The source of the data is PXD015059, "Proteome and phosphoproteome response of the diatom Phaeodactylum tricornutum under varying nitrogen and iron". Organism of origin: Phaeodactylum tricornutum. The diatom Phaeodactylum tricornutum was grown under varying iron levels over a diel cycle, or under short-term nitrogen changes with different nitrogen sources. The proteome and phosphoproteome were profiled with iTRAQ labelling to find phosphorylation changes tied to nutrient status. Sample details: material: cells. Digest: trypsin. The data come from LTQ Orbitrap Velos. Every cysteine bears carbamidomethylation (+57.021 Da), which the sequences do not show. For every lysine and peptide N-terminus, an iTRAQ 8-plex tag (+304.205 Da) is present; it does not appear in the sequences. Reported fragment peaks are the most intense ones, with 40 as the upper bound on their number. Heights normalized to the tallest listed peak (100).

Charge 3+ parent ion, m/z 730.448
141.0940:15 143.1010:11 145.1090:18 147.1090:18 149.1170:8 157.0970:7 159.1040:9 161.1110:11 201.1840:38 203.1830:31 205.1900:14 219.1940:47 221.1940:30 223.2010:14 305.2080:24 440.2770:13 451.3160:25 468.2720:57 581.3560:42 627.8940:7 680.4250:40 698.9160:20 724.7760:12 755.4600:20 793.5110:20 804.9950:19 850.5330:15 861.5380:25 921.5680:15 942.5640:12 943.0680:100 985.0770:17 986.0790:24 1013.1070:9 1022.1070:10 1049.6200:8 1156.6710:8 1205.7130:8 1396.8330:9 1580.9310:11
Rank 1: YIVLGAQQEKK
Posterior probability: 99%
PTMs: only the fixed ones
Formula: C79[13C]21H169N24[15N]3O26
Theoretical neutral mass: 2188.3348 Da
Matched intensity: 40%
Cleavages seen: 8 of 10
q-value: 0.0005
Source protein: Prohibitin (PHATRDRAFT_12799, B7G0J8)
Position in protein: 174-184
Protein's organism: Phaeodactylum tricornutum
Residues the ladder does not order: Q8-K10
Annotated peaks: 468.2720: b1; 581.3560: b2; 680.4250: b3; 451.3160: y1; 861.5380: y10^2; 755.4600: y8^2; 793.5110: b4; 698.9160: y7^2; 804.9950: y9^2; 850.5330: b5; 921.5680: b6; 440.2770: a1; 724.7760: p-NH3^3; 1396.8330: y7; 1049.6200: b7